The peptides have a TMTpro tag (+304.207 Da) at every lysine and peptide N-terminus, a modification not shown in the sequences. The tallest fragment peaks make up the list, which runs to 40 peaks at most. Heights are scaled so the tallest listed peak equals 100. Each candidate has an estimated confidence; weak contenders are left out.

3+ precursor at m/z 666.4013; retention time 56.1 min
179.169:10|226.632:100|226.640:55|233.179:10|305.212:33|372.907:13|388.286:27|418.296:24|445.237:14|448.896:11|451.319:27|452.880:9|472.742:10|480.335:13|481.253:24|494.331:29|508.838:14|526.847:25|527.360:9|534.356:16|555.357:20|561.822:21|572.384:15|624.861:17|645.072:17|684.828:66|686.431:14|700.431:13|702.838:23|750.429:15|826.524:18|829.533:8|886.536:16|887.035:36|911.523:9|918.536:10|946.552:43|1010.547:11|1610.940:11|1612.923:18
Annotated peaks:
m/z 305.212: tag ion
m/z 418.296: b(1)+
m/z 451.319: y(1)+
m/z 494.331: b(3)++
m/z 527.360: a(2)+
m/z 534.356: y(2)-CH4SO+
m/z 555.357: b(2)+
m/z 645.072: p-CH4SO+++
m/z 700.431: b(7)++
m/z 750.429: y(4)-CH4SO+
m/z 946.552: y(6)-CH4SO+
m/z 1010.547: y(6)+
ID: LHKPVTDM[+15.9949]K
Estimated confidence: strong
Modified residues: oxidation on M8 | Chemical formula: C71[13C]21H156N16[15N]6O23S | Error: -7.0 ppm | Share of listed intensity explained: 29% | Bonds covered: 5 of 8 | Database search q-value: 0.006 | Residues the ladder does not order: P4-D7

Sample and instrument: Sample from Mus musculus. Recorded for this sample: material: tibialis anterior muscle; fraction: 30. The sample was digested using trypsin. Fragmentation was carried out by HCD, with Orbitrap Exploris 480 as the instrument.